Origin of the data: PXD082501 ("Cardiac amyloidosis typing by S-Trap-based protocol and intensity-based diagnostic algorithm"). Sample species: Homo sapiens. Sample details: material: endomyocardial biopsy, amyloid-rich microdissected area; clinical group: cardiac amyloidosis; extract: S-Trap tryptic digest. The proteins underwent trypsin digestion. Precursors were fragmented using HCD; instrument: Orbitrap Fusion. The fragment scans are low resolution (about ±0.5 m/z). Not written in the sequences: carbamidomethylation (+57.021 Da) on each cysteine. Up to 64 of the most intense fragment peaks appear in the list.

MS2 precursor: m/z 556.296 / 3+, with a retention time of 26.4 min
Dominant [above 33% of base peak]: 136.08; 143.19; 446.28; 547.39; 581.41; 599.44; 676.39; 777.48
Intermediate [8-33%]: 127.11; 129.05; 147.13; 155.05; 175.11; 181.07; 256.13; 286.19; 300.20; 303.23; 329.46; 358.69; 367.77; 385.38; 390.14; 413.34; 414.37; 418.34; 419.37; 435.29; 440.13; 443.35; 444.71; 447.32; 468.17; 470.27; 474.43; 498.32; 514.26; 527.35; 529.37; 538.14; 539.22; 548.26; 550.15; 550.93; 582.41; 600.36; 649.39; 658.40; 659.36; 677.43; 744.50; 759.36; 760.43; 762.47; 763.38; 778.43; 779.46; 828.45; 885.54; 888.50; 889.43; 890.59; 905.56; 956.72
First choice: IK[Methyl]ELTYQTEEDRK
Certainty: medium
Also possible: IKE[Methyl]LTYQTEEDRK - very low
The peaks do not settle the modification site.
From protein: Myosin-7 (MYH7, P12883) | Organism: Homo sapiens | Precursor neutral mass: 1665.866 Da
Explained peaks (first sequence): {"Y immonium": 136.08, "y1": 147.13, "y2-NH3": 286.19, "y2": 303.23, "b3": 385.38, "y3": 418.34, "b4": 498.32, "y4-H2O": 529.37, "y4": 547.39, "b5-H2O": 581.41, "b5": 599.44, "b5 isotope": 600.36, "y5-H2O": 658.40, "y5": 676.39, "y5 isotope": 677.43, "b6-H2O": 744.50, "b6": 762.47, "b6 isotope": 763.38, "y6 or y12^2": 777.48, "y7-NH3": 888.50, "y7-NH3 isotope": 889.43, "y7": 905.56}